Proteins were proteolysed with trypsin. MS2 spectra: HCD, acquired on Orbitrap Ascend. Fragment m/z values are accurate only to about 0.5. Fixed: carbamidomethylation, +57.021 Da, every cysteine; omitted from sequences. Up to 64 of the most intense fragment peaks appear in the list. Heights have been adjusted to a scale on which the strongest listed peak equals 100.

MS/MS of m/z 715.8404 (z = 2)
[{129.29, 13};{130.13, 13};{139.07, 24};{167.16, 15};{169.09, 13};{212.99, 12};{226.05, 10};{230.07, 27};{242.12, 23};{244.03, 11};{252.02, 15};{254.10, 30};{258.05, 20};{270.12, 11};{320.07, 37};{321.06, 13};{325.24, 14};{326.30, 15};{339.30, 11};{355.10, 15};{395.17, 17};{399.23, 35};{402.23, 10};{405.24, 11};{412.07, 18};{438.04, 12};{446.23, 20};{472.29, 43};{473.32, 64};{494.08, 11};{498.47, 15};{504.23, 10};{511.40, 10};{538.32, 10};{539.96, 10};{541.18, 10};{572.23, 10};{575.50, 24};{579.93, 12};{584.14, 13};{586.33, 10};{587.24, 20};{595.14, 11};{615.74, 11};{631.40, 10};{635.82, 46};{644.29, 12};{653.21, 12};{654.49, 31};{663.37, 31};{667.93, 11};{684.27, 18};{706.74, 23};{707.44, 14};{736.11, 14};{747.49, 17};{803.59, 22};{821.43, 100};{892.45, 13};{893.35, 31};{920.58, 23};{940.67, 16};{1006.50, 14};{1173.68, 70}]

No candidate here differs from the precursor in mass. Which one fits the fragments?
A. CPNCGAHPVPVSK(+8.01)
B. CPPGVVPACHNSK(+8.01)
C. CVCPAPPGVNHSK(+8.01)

CPPGVVPACHNSK(+8.01), candidate B.

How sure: 99%
Fragment assignments: y7 821.43, y11 1173.68, y12++ 635.82, a2 230.07, y8 920.58, prec-H2O++ 706.74, y2 242.12, b2 258.05, b4 412.07, b3 355.10, y5 653.21, b5 511.40